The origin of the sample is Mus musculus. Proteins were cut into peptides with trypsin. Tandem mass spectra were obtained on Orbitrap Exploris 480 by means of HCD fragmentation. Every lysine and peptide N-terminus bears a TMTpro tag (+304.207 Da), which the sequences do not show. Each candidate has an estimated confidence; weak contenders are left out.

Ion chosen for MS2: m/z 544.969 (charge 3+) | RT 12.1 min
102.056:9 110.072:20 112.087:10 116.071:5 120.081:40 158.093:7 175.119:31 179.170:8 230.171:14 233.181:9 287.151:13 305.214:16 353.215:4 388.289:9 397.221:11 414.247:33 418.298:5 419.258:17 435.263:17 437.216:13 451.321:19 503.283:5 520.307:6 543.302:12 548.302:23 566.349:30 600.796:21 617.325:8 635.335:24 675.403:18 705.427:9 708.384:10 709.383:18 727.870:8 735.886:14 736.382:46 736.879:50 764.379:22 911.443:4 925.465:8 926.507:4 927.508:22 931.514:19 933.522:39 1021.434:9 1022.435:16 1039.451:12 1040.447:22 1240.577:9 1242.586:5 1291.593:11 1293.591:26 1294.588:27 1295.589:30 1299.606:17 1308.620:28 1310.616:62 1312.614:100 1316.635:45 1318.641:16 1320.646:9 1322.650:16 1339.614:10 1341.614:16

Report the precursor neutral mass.
The value is 1631.885 Da, the product of (m/z − 1.00728) and 3.

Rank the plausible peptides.
1) NESEFRDK (confidence 99%)

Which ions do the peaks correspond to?
* 451.321 = y(1)
* 566.349 = y(2)
* 435.263 = y(4)++
* 543.302 = y(6)++
* 419.258 = b(1)
* 548.302 = b(2)
* 635.335 = b(3)
* 764.379 = b(4)
* 911.443 = b(5)
* 705.427 = y(3)-NH3
* 353.215 = y(3)-NH3++
* 617.325 = b(3)-H2O
* 520.307 = a(2)
* 736.382 = a(4)
* 102.056 = E immonium
* 112.087 = R-NH3 immonium
* 120.081 = F immonium
* 305.214 = whole tag